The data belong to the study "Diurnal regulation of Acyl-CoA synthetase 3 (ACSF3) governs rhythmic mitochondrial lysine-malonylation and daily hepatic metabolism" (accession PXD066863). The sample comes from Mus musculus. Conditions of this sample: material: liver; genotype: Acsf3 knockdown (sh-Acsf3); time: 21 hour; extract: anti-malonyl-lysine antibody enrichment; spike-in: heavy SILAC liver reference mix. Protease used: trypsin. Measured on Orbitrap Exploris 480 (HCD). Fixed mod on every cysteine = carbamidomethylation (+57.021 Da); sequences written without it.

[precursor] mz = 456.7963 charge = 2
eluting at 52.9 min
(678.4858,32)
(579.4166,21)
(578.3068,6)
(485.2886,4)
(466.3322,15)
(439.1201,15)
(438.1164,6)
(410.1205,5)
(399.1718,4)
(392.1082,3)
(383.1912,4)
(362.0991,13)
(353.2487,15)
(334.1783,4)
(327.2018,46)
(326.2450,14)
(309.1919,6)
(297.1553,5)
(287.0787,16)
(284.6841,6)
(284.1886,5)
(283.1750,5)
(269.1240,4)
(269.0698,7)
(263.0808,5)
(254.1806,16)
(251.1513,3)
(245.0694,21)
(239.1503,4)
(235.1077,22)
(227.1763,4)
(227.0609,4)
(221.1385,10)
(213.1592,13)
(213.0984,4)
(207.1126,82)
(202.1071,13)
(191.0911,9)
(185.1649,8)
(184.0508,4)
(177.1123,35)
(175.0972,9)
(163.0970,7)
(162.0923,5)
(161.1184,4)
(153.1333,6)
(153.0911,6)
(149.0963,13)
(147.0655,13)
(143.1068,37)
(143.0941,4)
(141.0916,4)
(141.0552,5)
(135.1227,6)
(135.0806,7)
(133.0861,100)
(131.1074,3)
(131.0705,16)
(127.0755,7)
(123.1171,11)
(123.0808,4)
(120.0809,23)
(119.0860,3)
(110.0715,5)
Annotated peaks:
153.1333: y1 +K[Label:13C(6)]
254.1806: y2 +T
353.2487: y3 +V
466.3322: y4 +I
579.4166: y5 +I
678.4858: y6 +V
235.1077: b2 +SF
334.1783: b3 +V
135.1227: y1-H2O
207.1126: a2
326.2450: int. VII
120.0809: imm F
Candidate: SFVIIVTK[Label:13C(6)] (0.99)
Mods: a heavy SILAC label on K8
Formula: C38[13C]6H75N9O11
Theoretical neutral mass: 911.5787 Da
Backbone bonds with an ion: 6 of 7
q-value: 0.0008
Species: Mus musculus
Measured neutral mass: 911.578 Da
Stretches of unproven order: S1-F2